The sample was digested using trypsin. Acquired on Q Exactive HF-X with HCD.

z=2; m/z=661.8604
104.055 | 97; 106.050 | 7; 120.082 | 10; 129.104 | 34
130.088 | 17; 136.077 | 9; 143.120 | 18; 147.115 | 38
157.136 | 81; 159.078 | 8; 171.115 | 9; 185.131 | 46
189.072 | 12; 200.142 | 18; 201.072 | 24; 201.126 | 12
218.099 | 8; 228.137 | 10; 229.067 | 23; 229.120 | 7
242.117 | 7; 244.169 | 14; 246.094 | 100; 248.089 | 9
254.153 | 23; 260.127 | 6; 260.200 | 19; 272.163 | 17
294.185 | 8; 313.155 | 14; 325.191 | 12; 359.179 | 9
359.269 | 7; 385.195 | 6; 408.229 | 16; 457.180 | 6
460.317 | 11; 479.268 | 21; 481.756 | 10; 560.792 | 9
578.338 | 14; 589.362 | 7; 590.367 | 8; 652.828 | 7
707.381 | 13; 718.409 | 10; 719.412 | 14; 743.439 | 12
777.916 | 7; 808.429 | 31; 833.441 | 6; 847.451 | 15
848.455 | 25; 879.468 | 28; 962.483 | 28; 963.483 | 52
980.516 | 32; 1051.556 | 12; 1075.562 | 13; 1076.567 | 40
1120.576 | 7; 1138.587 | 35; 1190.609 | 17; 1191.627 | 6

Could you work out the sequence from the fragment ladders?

The precursor at m/z 661.8604 with charge 2+ has a neutral mass of 1321.706 Da.

Beginning at water plus a proton (19.018), read the y ions from the C-terminus:
y1 147.115: +128.097 = K
y2 294.185: +147.070 = F
y3 408.229: +114.044 = N
y4 479.268: +71.039 = A
y5 578.338: +99.070 = V
y6 707.381: +129.043 = E
y7 808.429: +101.048 = T
y8 879.468: +71.039 = A
y9 980.516: +101.048 = T
y10 1051.556: +71.040 = A
y11 1138.587: +87.031 = S
Spacing between the final y ion and MH+: 184.13 = a gap consistent with A + L/I

The b ions, taken from the N-terminus, build up from a proton (1.007):
b2 185.131: +184.124 = a gap consistent with A + L/I
b3 272.163: +87.032 = S

From these steps alone: <gap 184.124>SATATEVANFK.

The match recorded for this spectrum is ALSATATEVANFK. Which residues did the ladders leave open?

AL accounts for the 184.124 gap (calc. 184.121).
Calculated mass 1321.688 Da; observed 1321.706 Da.

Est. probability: 99%
Matched peaks: 120.082 imm. F; 129.104 y(1)-18; 130.088 y(1)-17; 143.120 int. VA-28; 147.115 y(1); 157.136 a(2); 159.078 int. SA; 171.115 int. VA; 185.131 b(2); 201.126 int. LS; 229.120 int. EV; 242.117 int. SAT-18; 244.169 a(3); 254.153 b(3)-18; 260.127 int. SAT; 272.163 b(3); 294.185 y(2); 325.191 b(4)-18; 408.229 y(3); 479.268 y(4); 481.756 y(9)-18^2+; 560.792 y(11)-18^2+; 578.338 y(5); 707.381 y(6); 808.429 y(7); 879.468 y(8); 963.483 y(9)-17; 980.516 y(9); 1051.556 y(10); 1120.576 y(11)-18; 1138.587 y(11)